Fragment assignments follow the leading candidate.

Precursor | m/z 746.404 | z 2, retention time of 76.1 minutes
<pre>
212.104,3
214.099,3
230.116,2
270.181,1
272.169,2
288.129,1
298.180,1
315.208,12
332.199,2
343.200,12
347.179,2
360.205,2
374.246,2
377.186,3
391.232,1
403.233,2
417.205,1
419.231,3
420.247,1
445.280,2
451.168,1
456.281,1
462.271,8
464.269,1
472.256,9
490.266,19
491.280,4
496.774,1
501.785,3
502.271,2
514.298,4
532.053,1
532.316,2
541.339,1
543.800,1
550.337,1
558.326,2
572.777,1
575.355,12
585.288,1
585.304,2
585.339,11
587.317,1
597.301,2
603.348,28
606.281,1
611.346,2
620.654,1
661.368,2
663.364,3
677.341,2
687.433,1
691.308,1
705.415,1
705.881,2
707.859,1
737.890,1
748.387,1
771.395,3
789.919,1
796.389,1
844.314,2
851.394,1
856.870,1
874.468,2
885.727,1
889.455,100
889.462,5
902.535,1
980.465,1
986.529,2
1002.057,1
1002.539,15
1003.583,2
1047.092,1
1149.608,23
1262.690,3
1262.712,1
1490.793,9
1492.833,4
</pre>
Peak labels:
212.10: b3-18
230.12: b3
272.17: y2
332.20: int(AIF)
343.20: b4
374.25: int(IFL)
419.23: int(SAIF)
445.28: int(AIFL)
462.27: a5
472.26: b5-18
490.27: b5
575.36: a6
585.34: b6-18
603.35: b6
663.36: y5
737.89: precursor-17^2
889.46: y7
1002.54: y8
1149.61: y9
1262.69: y10
Suggested sequence: ASAIFLPEPFFPR, 99%
Mods: none | Monoisotopic mass: 1490.7922 Da | Explained intensity: 69% | Cleavages seen: 6 of 12 | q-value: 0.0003 | Precursor neutral mass: 1490.793 Da | Residues whose order the peaks leave open: A1-A3, P7-E8, P9-F11, P12-R13

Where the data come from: Sample organism: Bos taurus. Conditions of this sample: material: feces; setting: rewilded free-ranging herd, forest and coastal foraging; extract: microbial cell protein, in-gel tryptic digest. Digestion enzyme: trypsin. Run on timsTOF Pro.